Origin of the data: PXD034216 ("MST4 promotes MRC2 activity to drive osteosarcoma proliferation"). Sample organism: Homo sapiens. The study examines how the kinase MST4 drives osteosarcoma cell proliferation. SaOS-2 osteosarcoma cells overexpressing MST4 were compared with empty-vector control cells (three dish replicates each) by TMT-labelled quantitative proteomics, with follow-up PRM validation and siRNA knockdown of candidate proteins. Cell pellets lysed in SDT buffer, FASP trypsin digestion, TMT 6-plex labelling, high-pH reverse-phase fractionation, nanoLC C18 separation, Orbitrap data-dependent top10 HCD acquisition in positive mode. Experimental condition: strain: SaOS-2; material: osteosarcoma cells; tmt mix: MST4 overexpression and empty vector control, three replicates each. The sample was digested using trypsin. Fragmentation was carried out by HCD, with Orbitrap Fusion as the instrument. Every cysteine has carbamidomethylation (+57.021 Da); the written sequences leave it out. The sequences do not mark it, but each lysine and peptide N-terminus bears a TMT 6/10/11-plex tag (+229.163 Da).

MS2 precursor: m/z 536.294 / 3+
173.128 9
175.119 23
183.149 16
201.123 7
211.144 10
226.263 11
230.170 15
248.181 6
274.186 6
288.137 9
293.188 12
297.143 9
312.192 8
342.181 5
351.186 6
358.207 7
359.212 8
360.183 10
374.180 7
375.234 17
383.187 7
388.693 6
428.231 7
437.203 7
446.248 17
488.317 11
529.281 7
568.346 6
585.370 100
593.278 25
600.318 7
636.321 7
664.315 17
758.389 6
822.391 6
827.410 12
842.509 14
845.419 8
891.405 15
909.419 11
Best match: ESM[Oxidation]ATGSIPITVR
Estimated confidence: 99%
Calculated monoisotopic mass: 1605.8599 Da; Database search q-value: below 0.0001; Precursor neutral mass: 1605.860 Da
Fragment annotation:
173.128,int. SI-CO
175.119,y1
183.149,int. IP-CO
201.123,int. SI
211.144,int. IP
230.170,whole tag
274.186,y2
293.188,y5²⁺
312.192,int. PIT
358.207,y3-NH3
359.212,b1
375.234,y3
428.231,b2-H2O
446.248,b2
488.317,y4
529.281,b3-CH4SO
568.346,y5-NH3
585.370,y5
593.278,b3
600.318,b4-CH4SO
636.321,a4
664.315,b4
758.389,b6-CH4SO
822.391,b6
842.509,y8
845.419,b7-CH4SO
891.405,b7-H2O
909.419,b7